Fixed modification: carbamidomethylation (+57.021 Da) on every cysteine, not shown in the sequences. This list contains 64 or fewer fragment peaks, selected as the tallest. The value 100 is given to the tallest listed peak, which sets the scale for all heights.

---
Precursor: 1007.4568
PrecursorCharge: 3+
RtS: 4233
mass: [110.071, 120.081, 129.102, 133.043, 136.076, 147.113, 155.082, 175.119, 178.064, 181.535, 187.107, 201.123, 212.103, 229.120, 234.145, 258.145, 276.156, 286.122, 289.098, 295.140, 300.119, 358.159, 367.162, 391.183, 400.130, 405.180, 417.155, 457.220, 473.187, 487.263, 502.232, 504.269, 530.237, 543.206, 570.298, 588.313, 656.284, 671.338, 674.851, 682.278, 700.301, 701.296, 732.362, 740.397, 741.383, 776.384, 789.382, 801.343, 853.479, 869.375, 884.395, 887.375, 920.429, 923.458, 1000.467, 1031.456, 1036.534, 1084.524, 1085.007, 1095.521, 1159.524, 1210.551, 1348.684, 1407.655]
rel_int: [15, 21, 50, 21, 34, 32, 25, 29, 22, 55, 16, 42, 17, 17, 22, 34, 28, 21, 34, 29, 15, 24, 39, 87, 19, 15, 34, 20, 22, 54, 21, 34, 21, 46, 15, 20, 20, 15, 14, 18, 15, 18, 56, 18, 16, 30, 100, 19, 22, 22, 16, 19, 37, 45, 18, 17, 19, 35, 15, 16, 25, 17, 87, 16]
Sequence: ESKPDSQDLLDLEDVCQQMGPMIDEK (highly likely)
PTMs: only the fixed ones | Molecular formula: C124H202N32O49S3 | Theoretical neutral mass: 3019.3461 Da | Error: +0.8 ppm | Intensity explained: 43% | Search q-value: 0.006 | Organism: Mus musculus
Peak labels: y1-H2O at 129.102, immonium C(cam) at 133.043, y1 at 147.113, y2-H2O at 258.145, y2 at 276.156, int MGP at 286.122, int PDS at 300.119, int DLE at 358.159, y3 at 391.183, int CQQ at 417.155, int DLED at 473.187, y4 at 504.269, int PDSQD at 543.206, b12²⁺ at 671.338, y6 at 732.362, y7 at 789.382, b8-H2O at 869.375, b8 at 887.375, y8 at 920.429, b9 at 1000.467, y9-NH3 at 1031.456, y10-NH3 at 1159.524, b11-H2O at 1210.551

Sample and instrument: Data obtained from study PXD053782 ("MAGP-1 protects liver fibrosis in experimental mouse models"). The sample derives from Mus musculus. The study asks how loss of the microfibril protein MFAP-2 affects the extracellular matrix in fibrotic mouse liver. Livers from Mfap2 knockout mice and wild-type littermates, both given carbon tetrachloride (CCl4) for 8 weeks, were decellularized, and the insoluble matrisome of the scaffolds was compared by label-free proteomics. Recorded for this sample: material: liver extracellular matrix scaffold; genotype: wild type (Mfap2+/+ littermate); treatment: carbon tetrachloride (CCl4) injection; time: 8 weeks of CCl4; extract: decellularized insoluble matrix, in-solution digest. Protease: trypsin. Which instrument and fragmentation? LTQ Orbitrap Elite and HCD.